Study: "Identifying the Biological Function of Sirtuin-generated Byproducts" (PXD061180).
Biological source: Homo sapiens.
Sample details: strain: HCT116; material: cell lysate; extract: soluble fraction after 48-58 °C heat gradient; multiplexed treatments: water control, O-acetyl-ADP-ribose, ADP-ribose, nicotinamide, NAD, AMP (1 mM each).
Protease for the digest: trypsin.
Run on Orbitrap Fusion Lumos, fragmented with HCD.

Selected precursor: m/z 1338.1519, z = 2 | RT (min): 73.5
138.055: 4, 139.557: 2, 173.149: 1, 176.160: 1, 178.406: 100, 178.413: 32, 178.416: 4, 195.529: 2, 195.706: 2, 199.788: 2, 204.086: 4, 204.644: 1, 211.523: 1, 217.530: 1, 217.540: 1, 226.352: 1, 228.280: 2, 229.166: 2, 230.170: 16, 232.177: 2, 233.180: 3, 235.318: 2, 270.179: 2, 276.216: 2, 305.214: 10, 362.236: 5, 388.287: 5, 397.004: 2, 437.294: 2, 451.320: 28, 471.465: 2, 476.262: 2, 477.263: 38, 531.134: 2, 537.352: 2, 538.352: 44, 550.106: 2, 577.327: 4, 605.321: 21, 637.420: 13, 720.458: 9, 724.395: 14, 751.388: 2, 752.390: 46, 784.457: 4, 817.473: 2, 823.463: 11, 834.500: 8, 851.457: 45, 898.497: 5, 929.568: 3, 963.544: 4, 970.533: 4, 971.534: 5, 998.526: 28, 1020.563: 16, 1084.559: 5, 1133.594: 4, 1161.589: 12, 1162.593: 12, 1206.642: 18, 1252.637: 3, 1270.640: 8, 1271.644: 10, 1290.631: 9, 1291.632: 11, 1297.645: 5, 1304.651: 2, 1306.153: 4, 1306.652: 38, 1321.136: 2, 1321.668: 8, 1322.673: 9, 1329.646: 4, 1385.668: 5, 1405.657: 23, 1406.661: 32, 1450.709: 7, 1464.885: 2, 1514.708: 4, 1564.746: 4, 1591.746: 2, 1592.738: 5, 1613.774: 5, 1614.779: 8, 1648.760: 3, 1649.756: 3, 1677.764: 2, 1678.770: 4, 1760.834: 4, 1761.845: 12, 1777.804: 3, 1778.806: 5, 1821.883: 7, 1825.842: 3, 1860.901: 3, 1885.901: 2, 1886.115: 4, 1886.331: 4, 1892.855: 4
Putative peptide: [+304.2071]-GDQFVFYEDWGENM[+15.9949]VSK[+304.2071]
Chance of being right: 99%
Molecular formula: C109[13C]14H177N23[15N]4O37S
Calculated monoisotopic mass: 2674.2870 Da
Error: +0.8 ppm
Matched intensity: 65%
Bonds covered: 16 of 16
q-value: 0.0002
Protein's organism: Homo sapiens
Precursor neutral mass: 2674.289 Da
Order not shown by the fragments: none
Fragment matches: 305.214 is whole tag | 362.236 is b1 | 451.320 is y1 | 477.263 is b2 | 538.352 is y2 | 577.327 is a3 | 605.321 is b3 | 637.420 is y3 | 720.458 is y4-CH4SO | 724.395 is a4 | 752.390 is b4 | 784.457 is y4 | 823.463 is a5 | 834.500 is y5-CH4SO | 851.457 is b5 | 898.497 is y5 | 963.544 is y6-CH4SO | 970.533 is a6 | 998.526 is b6 | 1020.563 is y7-CH4SO | 1084.559 is y7 | 1133.594 is a7 | 1161.589 is b7 | 1162.593 is b7 iso1 | 1206.642 is y8-CH4SO | 1252.637 is y8-H2O | 1270.640 is y8 | 1271.644 is y8 iso1 | 1290.631 is b8 | 1291.632 is b8 iso1 | 1306.153 is p-CH4SO++ | 1321.668 is y9-CH4SO | 1322.673 is y9-CH4SO iso1 | 1329.646 is p-NH3++ | 1385.668 is y9 | 1405.657 is b9 | 1406.661 is b9 iso1 | 1450.709 is y10-CH4SO | 1514.708 is y10 | 1591.746 is b10 | 1613.774 is y11-CH4SO | 1614.779 is y11-CH4SO iso1 | 1648.760 is b11 | 1649.756 is b11 iso1 | 1677.764 is y11 | 1678.770 is y11 iso1 | 1760.834 is y12-CH4SO | 1777.804 is b12 | 1778.806 is b12 iso1